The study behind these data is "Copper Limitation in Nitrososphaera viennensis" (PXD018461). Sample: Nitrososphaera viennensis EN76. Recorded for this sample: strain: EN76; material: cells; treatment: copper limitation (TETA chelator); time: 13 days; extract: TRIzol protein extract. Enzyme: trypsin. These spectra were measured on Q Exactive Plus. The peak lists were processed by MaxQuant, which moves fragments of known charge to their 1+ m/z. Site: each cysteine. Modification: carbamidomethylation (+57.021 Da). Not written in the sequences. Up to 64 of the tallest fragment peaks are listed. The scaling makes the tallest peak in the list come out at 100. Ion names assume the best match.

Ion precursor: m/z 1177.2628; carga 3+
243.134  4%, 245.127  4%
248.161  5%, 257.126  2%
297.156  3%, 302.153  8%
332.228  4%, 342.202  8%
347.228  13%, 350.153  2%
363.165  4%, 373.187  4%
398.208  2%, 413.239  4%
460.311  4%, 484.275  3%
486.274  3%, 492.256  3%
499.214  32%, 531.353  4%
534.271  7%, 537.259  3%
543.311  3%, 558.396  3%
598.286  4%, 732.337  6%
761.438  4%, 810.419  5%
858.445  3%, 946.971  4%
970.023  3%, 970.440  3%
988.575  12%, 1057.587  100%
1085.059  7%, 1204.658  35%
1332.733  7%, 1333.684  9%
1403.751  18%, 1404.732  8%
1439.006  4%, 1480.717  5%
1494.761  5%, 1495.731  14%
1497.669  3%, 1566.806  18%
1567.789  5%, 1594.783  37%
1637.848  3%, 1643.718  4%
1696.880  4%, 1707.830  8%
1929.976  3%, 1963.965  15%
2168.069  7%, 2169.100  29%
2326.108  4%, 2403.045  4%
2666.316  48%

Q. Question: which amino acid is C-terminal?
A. Lysine, symbol K.

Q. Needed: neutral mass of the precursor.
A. The neutral mass is 3528.767 Da, from (m/z − 1.00728) × 3.

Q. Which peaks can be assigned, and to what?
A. 248.16 y2 +TK, 347.23 y3 +V, 460.31 y4 +I, 531.35 y5 +A, 761.44 y7 +TE, 1057.59 y10 +PAQ, 1204.66 y11 +F, 1403.75 y13 +AQ, 1566.81 y14 +Y, 1637.85 y15 +A, 243.13 b2 +EI, 342.20 b3 +V, 413.24 b4 +A, 484.28 b5 +A, 1594.78 b14, 946.97 b17^2 +LNA, 1963.97 b18 +A, 2326.11 b21 +YAQ, 810.42 y15-H2O^2, 245.13 internal FP, 257.13 internal NAA, 297.16 internal PAQ, 363.17 internal YAQ, 373.19 internal QFP, 598.29 internal PAQTEA

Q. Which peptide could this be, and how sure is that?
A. EIVAAYLYDRGDEVLNAAYAQFPAQTEAIVTK (probable, 95%)

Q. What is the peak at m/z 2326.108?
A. Ion: b21. m/z: 2326.108. Corresponds to the first 21 residues (EIVAAYLYDRGDEVLNAAYAQ), charge 1+.

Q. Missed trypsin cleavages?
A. 1; cleavage was missed after R10.